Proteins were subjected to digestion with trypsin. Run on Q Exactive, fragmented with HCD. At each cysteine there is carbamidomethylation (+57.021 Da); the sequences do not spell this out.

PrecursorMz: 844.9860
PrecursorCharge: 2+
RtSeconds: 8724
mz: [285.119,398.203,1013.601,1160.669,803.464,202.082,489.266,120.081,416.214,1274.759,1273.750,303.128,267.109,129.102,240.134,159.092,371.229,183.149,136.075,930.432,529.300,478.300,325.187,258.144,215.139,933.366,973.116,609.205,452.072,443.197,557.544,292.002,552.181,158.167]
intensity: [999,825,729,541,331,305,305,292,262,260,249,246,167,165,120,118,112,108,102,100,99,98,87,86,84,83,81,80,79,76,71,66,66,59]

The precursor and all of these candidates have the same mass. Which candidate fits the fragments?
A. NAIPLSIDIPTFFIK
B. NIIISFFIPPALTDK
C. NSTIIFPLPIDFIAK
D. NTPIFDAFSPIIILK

Option C.

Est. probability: 0.99
Matched peaks: 478.300 y4, 803.464 y7, 1013.601 y9, 1160.669 y10, 1273.750 y11, 202.082 b2, 303.128 b3, 416.214 b4, 529.300 b5, 129.102 y1-H2O, 285.119 b3-H2O, 398.203 b4-H2O, 215.139 int TI, 489.266 int IDFI, 120.081 imm(F), 1274.759 y11 isotope